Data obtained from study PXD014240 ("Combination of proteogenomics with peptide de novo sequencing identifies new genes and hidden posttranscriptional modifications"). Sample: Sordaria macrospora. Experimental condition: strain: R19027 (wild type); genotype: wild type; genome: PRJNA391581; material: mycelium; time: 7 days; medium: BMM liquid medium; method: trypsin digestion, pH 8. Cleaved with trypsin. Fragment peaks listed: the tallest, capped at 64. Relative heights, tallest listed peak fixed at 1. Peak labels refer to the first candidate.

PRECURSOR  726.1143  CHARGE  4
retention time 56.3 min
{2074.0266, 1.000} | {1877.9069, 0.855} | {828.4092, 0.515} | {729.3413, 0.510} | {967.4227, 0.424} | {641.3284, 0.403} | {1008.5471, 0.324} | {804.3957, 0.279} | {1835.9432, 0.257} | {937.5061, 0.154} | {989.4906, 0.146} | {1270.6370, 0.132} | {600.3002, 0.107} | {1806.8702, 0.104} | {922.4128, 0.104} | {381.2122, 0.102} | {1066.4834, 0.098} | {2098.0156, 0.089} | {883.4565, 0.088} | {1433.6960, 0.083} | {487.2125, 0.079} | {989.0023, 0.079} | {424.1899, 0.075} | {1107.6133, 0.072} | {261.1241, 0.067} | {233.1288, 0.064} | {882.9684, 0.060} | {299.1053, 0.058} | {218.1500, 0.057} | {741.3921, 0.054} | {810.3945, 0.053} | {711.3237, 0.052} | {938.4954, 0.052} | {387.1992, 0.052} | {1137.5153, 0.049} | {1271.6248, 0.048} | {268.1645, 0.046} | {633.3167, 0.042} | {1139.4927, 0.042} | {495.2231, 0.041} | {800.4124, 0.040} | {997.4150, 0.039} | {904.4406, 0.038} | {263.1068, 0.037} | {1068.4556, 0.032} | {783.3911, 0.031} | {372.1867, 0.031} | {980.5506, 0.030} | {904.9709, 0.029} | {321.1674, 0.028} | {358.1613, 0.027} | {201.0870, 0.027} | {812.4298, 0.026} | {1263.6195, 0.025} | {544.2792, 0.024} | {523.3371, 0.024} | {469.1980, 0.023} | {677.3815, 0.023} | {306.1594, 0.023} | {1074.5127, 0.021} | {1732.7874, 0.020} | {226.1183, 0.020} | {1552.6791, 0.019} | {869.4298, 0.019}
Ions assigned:
| m/z | ion |
|---|---|
| 218.15 | y2 +AK |
| 381.21 | y3 +Y |
| 544.28 | y4 +Y |
| 641.33 | y5 +P |
| 321.17 | y5++ |
| 804.40 | y6 +Y |
| 967.42 | y7 +M[+31.9898] |
| 1066.48 | y8 +V |
| 1137.52 | y9 +A |
| 1806.87 | y15 |
| 1877.91 | y16 +A |
| 989.00 | y17++ +V |
| 2074.03 | y18 +P |
| 372.19 | b4 |
| 487.21 | b5 +D |
| 600.30 | b6 +L |
| 729.34 | b7 +E |
| 828.41 | b8 +V |
| 882.97 | b17++ |
| 1835.94 | b18 +A |
| 469.20 | b5-H2O |
| 711.32 | b7-H2O |
| 810.39 | b8-H2O |
| 800.41 | a8 |
| 201.09 | int. EA |
| 233.13 | int. YP-CO |
| 261.12 | int. YP |
| 263.11 | int. VM[+31.9898] |
| 268.16 | int. PVA |
| 358.16 | int. DLE |
| 495.22 | int. PYYA |
| 523.34 | int. PVAVR |
Top hit: AGDKDLEVPVAVRPTSEAVM[+31.9898]YPYYAK (90%)
PTMs: dioxidation on M20
Chemical formula: C130H201N31O42S
Theoretical neutral mass: 2900.4266 Da
Share of listed intensity explained: 73%
Cleavages seen: 16 of 25
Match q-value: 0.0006
Protein's organism: Sordaria macrospora
Measured neutral mass: 2900.428 Da
Residues whose order the peaks leave open: A1-K4, V12-E17, A25-K26